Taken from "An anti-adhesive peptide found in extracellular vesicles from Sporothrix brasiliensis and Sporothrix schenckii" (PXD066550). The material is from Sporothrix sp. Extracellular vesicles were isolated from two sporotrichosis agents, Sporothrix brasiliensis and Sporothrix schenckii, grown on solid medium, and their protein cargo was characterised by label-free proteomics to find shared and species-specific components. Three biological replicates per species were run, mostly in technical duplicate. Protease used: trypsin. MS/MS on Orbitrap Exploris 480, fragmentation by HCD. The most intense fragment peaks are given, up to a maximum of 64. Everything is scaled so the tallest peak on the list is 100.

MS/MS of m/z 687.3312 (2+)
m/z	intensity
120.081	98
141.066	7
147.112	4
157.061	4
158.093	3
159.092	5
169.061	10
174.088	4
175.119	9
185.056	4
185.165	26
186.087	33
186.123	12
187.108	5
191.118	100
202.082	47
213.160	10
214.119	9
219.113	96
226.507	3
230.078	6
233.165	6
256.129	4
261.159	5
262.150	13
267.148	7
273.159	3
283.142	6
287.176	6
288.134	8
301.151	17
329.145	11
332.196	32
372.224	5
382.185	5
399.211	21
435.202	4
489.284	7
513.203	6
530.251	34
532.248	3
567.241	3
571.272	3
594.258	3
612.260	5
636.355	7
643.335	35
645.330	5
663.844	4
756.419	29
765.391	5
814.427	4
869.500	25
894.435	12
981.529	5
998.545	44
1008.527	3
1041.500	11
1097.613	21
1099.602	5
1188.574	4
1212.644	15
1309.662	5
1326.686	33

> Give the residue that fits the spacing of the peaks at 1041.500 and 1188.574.
Measured gap 147.074 versus residue mass 147.068: a match to phenylalanine (F).

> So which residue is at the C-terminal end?
Lysine [K].

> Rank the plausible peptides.
ANFFEEFGVWK, 0.99

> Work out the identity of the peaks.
{"147.112": "y1", "489.284": "y4", "636.355": "y5", "765.391": "y6", "894.435": "y7", "1041.500": "y8", "1188.574": "y9", "186.087": "b2", "169.061": "b2-NH3", "158.093": "a2", "120.081": "imm F", "159.092": "imm W"}